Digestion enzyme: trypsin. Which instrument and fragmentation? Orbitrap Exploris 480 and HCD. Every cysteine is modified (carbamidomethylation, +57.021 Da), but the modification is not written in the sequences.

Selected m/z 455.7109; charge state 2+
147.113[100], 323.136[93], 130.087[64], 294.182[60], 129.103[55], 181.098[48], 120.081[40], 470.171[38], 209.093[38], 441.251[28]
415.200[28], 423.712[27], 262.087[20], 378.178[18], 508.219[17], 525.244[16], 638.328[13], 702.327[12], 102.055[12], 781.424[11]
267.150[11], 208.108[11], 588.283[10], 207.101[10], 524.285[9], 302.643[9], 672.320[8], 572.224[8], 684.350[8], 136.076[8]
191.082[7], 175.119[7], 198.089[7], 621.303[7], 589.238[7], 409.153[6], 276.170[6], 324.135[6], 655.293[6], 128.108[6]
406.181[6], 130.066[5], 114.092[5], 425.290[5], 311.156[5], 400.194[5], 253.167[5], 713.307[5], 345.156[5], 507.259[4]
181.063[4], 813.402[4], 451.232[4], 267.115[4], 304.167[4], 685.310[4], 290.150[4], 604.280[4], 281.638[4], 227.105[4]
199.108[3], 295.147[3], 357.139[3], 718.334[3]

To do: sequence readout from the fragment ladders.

The precursor ion (m/z 455.7109, charge 2+) has a neutral mass of 909.407 Da.

The y ions, taken from the C-terminus, build up from water plus a proton (19.018):
y1 147.113: +128.095 = K
y2 294.182: +147.069 = F
y3 441.251: +147.069 = F
y4 588.283: +147.032 = M(+15.99)
y5 702.327: +114.044 = N
The whole peptide (MH+) lies 208.09 above the last y ion, matching a gap that fits A + H (order open)

The b ladder begins at 1.007 (a proton) and is read from the N-terminus:
b2 209.093: +208.086 = a gap that fits A + H (order open)
b3 323.136: +114.043 = N
b4 470.171: +147.035 = M(+15.99)
Taking water and the last b ion from MH+ leaves 422.23 = a gap that this step does not resolve

The steps fix [208.086 Da]NM(ox)FFK, where a mass stands for residues that they leave open.

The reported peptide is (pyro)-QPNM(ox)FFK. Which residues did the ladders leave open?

(pyro)-QP accounts for the 208.086 gap (calc. 208.085).
The peptide's calculated mass is 909.405 Da.

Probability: 99%
Fragment ions:
120.08	imm. F
129.10	y1-H2O
130.09	y1-NH3
147.11	y1
181.10	a2
191.08	b2-H2O
209.09	b2
262.09	internal NM(ox)
267.15	internal FF-CO
276.17	y2-H2O
294.18	y2
295.15	internal FF
323.14	b3
400.19	y6++
409.15	internal NM(ox)F
423.71	precursor-CH4SO++
441.25	y3
470.17	b4
524.29	y4-CH4SO
588.28	y4
638.33	y5-CH4SO
685.31	y5-NH3
702.33	y5